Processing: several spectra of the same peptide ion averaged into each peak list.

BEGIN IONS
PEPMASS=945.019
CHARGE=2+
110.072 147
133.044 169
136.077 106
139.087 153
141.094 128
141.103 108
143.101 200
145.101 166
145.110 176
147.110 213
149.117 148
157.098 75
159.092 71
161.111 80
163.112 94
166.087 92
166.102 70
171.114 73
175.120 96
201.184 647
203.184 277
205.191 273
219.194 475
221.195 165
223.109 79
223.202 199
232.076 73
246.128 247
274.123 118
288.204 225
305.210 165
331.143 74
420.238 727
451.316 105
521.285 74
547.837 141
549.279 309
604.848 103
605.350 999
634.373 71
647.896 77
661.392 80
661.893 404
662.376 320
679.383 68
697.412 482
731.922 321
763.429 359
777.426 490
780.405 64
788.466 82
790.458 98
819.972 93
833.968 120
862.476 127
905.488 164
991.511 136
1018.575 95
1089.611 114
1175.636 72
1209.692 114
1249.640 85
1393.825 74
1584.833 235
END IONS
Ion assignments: immonium C(cam) at 133.044, y1 at 166.087, y2 at 223.109, intact tag at 305.210, int(C(cam)LG) at 331.143, b1 at 420.238, a2 at 521.285, b2 at 549.279, b5^2+ at 605.350, a3 at 634.373, b6^2+ at 661.893, b3 at 662.376, b7^2+ at 697.412, b8^2+ at 777.426, int(ELK(itraq8)D) at 790.458, b9^2+ at 833.968, b10^2+ at 862.476, b5 at 1209.692, b7 at 1393.825
First choice: (itraq8)-DELK(itraq8)DLAC(cam)LGF - 99%
Modified residues: an iTRAQ 8-plex tag on the N-terminus, an iTRAQ 8-plex tag on K4 and carbamidomethylation on C8
Chemical formula: C70[13C]14H137N19[15N]2O25S
Theoretical neutral mass: 1888.0226 Da
Intensity explained: 41%
Bond coverage: 9 of 10
Source protein: Aconitate hydratase B (acnB, P36683)
Residues: 423-433
Taxon: Escherichia coli
Residues whose order the peaks leave open: K4-D5

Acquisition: In terms of species, the sample is from Escherichia coli. The data were collected using HCD fragmentation.